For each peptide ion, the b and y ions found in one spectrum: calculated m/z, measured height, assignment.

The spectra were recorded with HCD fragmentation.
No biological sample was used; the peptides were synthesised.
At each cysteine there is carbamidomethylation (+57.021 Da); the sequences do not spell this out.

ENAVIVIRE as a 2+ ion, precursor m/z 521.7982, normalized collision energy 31
148.060	20	y1
244.093	150	b2
304.162	80	y2
315.130	250	b3
315.203	20	y5^2
414.198	70	b4
417.246	160	y3
516.314	539	y4
527.282	10	b5
629.398	999	y5
728.466	290	y6
799.504	210	y7

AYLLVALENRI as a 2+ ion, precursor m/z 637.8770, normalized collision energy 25
235.108	549	b2
288.203	30	y2
348.192	949	b3
402.246	170	y3
407.743	30	y7^2
461.276	420	b4
464.285	30	y8^2
520.827	50	y9^2
531.289	310	y4
560.344	200	b5
572.330	30	b10^2
631.381	140	b6
644.373	390	y5
715.410	999	y6
744.465	40	b7
814.478	719	y7
873.508	10	b8
927.562	350	y8
1040.646	140	y9

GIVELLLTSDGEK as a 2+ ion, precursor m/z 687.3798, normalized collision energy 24
147.113	40	y1
171.113	200	b2
270.181	230	b3
333.177	90	y3
399.224	310	b4
448.204	120	y4
488.271	20	y9^2
512.308	410	b5
535.236	360	y5
552.793	20	y10^2
602.327	140	y11^2
625.392	440	b6
636.284	799	y6
738.476	200	b7
749.368	999	y7
839.524	80	b8
862.452	869	y8
975.536	480	y9
1104.578	460	y10
1203.647	170	y11
1227.647	10	b12

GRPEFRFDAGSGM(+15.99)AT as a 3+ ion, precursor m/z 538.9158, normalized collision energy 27
120.066	343	y1
191.103	179	y2
214.130	45	b2
440.225	60	b4
503.249	164	b8^2
567.278	45	b10^2
610.794	75	b11^2
639.305	999	b12^2
712.822	999	b13^2
748.341	343	b14^2

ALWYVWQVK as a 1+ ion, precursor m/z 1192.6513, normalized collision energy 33
147.113	30	y1
185.128	70	b2
246.181	140	y2
371.208	999	b3
374.240	180	y3
534.271	759	b4
560.319	689	y4
633.340	400	b5
659.388	180	y5
819.419	240	b6
822.451	100	y6
947.477	140	b7
1008.530	70	y7

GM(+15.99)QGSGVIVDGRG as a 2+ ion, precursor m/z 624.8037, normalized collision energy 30
205.064	400	b2
289.162	500	y3
333.123	210	b3
390.144	80	b4
404.189	500	y4
503.257	679	y5
522.775	240	y11^2
616.341	949	y6
715.410	120	y7
772.431	609	y8
859.463	370	y9
916.485	999	y10
1044.543	759	y11

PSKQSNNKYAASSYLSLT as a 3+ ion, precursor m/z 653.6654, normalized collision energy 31
120.066	926	y1
157.097	73	b3^2
185.092	146	b2
233.150	541	y2
313.187	187	b3
320.182	83	y3
378.685	10	b7^2
433.266	21	y4
441.246	135	b4
442.733	146	b8^2
524.265	177	b9^2
528.278	73	b5
559.783	146	b10^2
595.302	208	b11^2
638.818	239	b12^2
642.321	177	b6
659.338	42	y12^2
682.334	645	b13^2
716.359	42	y13^2
756.363	187	b7
763.865	999	b14^2
820.407	520	b15^2
841.430	104	y8
863.923	656	b16^2
884.458	83	b8
912.467	42	y9
920.465	62	b17^2
1047.522	42	b9
1118.559	62	b10
1189.596	62	b11
1276.628	42	b12

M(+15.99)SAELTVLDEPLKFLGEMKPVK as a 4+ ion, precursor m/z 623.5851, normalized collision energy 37
147.113	539	y1
235.075	320	b2
306.112	230	b3
343.234	999	y3
435.154	350	b4
462.944	150	y12^3
548.238	180	b5
588.844	140	y10^2
602.369	160	y5
649.286	160	b6
693.913	689	y12^2
758.434	220	y13^2
788.433	669	y7
815.947	300	y14^2
872.489	360	y15^2
901.518	350	y8
922.023	280	y16^2
972.547	190	y17^2
1048.586	559	y9
1176.681	240	y10
1386.818	160	y12

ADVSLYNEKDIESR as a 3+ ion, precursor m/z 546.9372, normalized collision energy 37
175.119	210	y1
187.071	609	b2
262.151	919	y2
286.140	100	b3
373.172	90	b4
374.203	90	y6^2
391.194	350	y3
438.725	70	y7^2
486.256	50	b5
495.746	430	y8^2
504.278	759	y4
568.267	50	b10^2
577.278	929	y9^2
619.305	999	y5
624.809	30	b11^2
633.820	320	y10^2
677.336	619	y11^2
726.870	110	y12^2
747.400	809	y6
763.362	50	b7
784.384	50	y13^2
876.442	599	y7
892.405	30	b8
990.485	929	y8
1135.527	30	b10
1153.548	629	y9
1266.632	50	y10
1353.664	60	y11

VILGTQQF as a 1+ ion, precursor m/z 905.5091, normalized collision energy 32
166.086	360	y1
213.160	999	b2
294.145	529	y2
326.244	190	b3
383.265	150	b4
422.203	140	y3
484.313	140	b5
612.372	130	b6
693.357	150	y6
740.430	70	b7

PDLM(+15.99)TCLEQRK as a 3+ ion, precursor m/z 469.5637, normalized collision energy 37
147.113	90	y1
213.087	579	b2
216.140	20	y3^2
280.661	30	y4^2
303.214	150	y2
326.171	420	b3
337.203	60	y5^2
417.219	190	y6^2
431.272	799	y3
467.742	170	y7^2
473.206	430	b4
541.260	140	y8^2
560.315	999	y4
574.254	90	b5
673.399	819	y5
734.285	20	b6
833.430	549	y6
934.477	609	y7
1081.513	70	y8

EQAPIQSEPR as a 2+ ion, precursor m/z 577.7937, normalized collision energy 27
175.119	10	y1
258.108	320	b2
272.172	310	y2
329.146	150	b3
365.198	10	y6^2
401.214	70	y3
413.725	959	y7^2
449.243	320	y8^2
488.246	330	y4
616.305	410	y5
729.389	110	y6
826.442	999	y7
897.479	410	y8

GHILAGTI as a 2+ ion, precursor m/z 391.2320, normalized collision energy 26
132.102	999	y1
195.088	529	b2
233.150	200	y2
308.172	549	b3
325.685	30	b7^2
421.256	300	b4
492.293	400	b5
549.314	529	b6
650.362	659	b7

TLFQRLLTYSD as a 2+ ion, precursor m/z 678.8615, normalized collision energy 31
134.045	150	y1
215.139	519	b2
221.077	999	y2
362.207	40	b3
380.229	60	b6^2
384.140	250	y3
436.771	40	b7^2
485.188	110	y4
487.295	80	b8^2
490.266	20	b4
568.827	10	b9^2
571.796	30	y9^2
598.272	20	y5
612.343	20	b10^2
646.367	180	b5
759.451	300	b6
867.457	130	y7
872.535	709	b7
973.583	609	b8
995.516	210	y8
1136.646	370	b9
1142.584	709	y9
1223.678	20	b10
1255.668	20	y10